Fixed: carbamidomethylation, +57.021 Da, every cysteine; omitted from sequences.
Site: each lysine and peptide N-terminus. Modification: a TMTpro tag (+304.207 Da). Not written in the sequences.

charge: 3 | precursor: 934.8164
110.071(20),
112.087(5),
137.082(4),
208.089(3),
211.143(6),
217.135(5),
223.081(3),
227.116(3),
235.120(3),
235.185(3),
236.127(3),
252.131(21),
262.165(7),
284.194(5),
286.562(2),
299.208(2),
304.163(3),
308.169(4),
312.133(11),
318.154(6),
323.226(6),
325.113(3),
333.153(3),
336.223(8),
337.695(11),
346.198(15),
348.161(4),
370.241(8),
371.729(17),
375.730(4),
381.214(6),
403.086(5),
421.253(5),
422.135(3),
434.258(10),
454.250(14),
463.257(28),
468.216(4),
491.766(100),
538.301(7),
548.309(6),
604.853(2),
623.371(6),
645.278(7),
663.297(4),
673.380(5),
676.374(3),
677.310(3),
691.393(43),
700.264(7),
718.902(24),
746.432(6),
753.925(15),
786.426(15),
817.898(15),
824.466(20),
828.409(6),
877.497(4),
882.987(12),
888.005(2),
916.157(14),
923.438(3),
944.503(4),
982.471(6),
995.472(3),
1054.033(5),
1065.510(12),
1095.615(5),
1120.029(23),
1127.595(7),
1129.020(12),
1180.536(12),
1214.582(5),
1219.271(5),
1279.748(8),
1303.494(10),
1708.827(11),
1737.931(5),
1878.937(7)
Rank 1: EVGTPHGIILDSVDAAFICPGSSR
Estimated confidence: almost certain
Runners-up: nothing close
Modifications: only the fixed ones; Molecular formula: C116[13C]7H197N31[15N]2O39S; Error: -2.5 ppm; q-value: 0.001; Species: Homo sapiens; Precursor neutral mass: 2801.427 Da; Residues the ladder does not order: V2-T4, P5-H6, L10-D11, S12-V13, F17-I18, P20-R24
What each peak is: 252.131 y(5)++, 663.297 y(6) +C, 923.438 y(8) +FI, 1065.510 y(10) +AA, 1180.536 y(11) +D, 434.258 b(1) +E, 691.393 b(4) +VGT, 463.257 b(6)++ +PH, 491.766 b(7)++ +G, 1095.615 b(8) +I, 548.309 b(8)++, 604.853 b(9)++ +I, 718.902 b(11)++ +LD, 1737.931 b(14) +SVD, 645.278 y(6)-H2O, 673.380 b(4)-H2O, 454.250 b(6)-H2O++, 235.120 internal PH, 284.194 internal GII, 308.169 internal HGI, 421.253 internal HGII, 110.071 immonium H, 112.087 immonium R-NH3

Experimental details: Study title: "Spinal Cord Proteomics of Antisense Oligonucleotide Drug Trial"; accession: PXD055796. The material is from Homo sapiens. Sample details: run type: fraction series; material: spinal cord tissue; extract: high-pH reversed-phase peptide fraction; fraction: 86. The protein sample was treated with trypsin for digestion. Fragmentation by HCD; spectra measured on Orbitrap Astral.